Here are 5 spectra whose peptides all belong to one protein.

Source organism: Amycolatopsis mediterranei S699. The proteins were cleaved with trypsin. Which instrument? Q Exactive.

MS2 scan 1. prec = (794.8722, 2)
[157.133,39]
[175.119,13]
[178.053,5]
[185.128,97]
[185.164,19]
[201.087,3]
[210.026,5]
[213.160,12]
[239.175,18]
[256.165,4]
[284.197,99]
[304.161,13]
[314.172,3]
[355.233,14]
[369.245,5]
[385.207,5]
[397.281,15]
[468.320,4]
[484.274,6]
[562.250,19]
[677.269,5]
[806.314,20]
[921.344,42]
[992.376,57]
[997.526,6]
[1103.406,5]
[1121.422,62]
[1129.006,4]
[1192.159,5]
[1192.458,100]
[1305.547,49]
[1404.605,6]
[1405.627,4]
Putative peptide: ALVIAEADEDEEER (confident, 99%)
Identified fragments:
157.133,a2
175.119,y1
185.128,b2
185.164,internal LV-CO
201.087,internal AE
213.160,internal LV
284.197,b3
304.161,y2
314.172,internal IAE
385.207,internal IAEA
397.281,b4
468.320,b5
562.250,y4
677.269,y5
806.314,y6
921.344,y7
992.376,y8
1103.406,y9-H2O
1121.422,y9
1192.458,y10
1305.547,y11
1404.605,y12

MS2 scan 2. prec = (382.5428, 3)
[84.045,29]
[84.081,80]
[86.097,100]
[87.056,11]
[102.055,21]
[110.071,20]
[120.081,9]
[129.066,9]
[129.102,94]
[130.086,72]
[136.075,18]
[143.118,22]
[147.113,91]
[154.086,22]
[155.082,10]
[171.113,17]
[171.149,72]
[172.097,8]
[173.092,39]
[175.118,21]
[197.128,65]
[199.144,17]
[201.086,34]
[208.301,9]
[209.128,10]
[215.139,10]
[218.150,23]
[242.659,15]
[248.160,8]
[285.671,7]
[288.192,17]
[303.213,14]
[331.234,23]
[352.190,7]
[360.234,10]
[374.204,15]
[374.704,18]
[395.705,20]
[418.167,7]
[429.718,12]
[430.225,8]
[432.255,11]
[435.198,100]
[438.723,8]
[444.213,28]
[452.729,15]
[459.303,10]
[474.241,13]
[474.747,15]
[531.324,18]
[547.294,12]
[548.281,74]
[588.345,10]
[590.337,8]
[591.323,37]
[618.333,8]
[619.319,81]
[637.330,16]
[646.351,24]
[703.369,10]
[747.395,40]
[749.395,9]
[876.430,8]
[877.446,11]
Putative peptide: VVAETDVERK (confident, 99%)
Identified fragments:
84.045,E-H2O immonium
84.081,K-NH3 immonium
102.055,E immonium
129.102,y1-H2O
130.086,y1-NH3
147.113,y1
171.149,a2
199.144,b2
303.213,y2
374.204,y6²⁺
429.718,y7-H2O²⁺
432.255,y3
438.723,y7²⁺
474.241,y8²⁺
474.747,y8²⁺ 13C
531.324,y4
646.351,y5
747.395,y6
876.430,y7

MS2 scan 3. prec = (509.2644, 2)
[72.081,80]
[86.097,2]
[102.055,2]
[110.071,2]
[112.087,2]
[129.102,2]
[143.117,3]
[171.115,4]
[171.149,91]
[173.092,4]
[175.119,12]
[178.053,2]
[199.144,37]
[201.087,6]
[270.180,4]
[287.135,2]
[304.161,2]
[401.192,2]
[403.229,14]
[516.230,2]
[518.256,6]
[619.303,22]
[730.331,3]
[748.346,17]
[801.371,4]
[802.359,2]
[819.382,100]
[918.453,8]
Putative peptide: VVAETDVER (confident, 99%)
Identified fragments:
72.081,V immonium
102.055,E immonium
112.087,R-NH3 immonium
171.149,a2
173.092,internal AE-CO
175.119,y1
199.144,b2
201.087,internal AE
270.180,b3
287.135,y2-NH3
304.161,y2
401.192,y7-H2O²⁺
403.229,y3
518.256,y4
619.303,y5
730.331,y6-H2O
748.346,y6
801.371,y7-H2O
802.359,y7-NH3
819.382,y7
918.453,y8

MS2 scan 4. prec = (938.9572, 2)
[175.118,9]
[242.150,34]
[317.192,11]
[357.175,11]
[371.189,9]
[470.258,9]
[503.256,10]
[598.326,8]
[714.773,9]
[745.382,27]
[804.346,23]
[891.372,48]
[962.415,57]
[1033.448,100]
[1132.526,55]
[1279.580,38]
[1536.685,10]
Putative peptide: AAVVEQFVAASGEDADAAR (confident, 99%)
Identified fragments:
175.118,y1
242.150,b3
317.192,y3
357.175,internal VEQ
470.258,b5
503.256,y5
598.326,b6
745.382,b7
804.346,y8
891.372,y9
962.415,y10
1033.448,y11
1132.526,y12
1279.580,y13
1536.685,y15

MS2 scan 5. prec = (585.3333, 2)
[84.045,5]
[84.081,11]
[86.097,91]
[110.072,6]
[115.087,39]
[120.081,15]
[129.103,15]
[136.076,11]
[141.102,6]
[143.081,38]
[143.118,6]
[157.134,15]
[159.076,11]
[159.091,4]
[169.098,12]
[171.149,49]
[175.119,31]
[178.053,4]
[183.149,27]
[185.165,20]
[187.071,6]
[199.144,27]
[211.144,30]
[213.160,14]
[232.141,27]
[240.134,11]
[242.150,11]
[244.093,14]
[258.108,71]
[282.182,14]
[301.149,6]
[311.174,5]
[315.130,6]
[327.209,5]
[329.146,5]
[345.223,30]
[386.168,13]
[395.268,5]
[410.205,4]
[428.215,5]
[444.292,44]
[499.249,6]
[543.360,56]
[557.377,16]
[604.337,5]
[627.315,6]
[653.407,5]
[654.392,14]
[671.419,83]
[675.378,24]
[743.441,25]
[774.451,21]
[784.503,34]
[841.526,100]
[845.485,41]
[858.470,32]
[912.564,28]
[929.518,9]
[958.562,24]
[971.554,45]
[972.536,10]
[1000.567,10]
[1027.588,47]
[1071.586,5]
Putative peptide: AADAGLQVVLGR (confident, 99%)
Identified fragments:
84.045,Q-NH3 immonium
86.097,L/I immonium
115.087,a2
143.081,b2
159.076,internal AD-CO
171.149,internal VV-CO
175.119,y1
185.165,internal VL-CO
187.071,internal AD
199.144,internal VV
213.160,internal VL
232.141,y2
242.150,internal LQ
244.093,internal DAG
258.108,b3
301.149,a4
315.130,internal ADAG
329.146,b4
345.223,y3
386.168,b5
444.292,y4
499.249,b6
543.360,y5
627.315,b7
654.392,y6-NH3
671.419,y6
784.503,y7
841.526,y8
912.564,y9
1027.588,y10
Likely also present: LPIAVATNLTR (2+), giving b2 211.144, b4 395.268, y5 604.337, y6 675.378, y7 774.451, y8 845.485, y9 958.562

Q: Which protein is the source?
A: DUF1841 family protein (RAM_00900, A0A9R0NQC0).

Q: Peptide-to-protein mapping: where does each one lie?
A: VVAETDVER (90-98), VVAETDVERK (90-99), AADAGLQVVLGR (100-111), AAVVEQFVAASGEDADAAR (260-278), ALVIAEADEDEEER (420-433).

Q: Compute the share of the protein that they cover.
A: Sequence coverage is 11% (55 of 502 residues).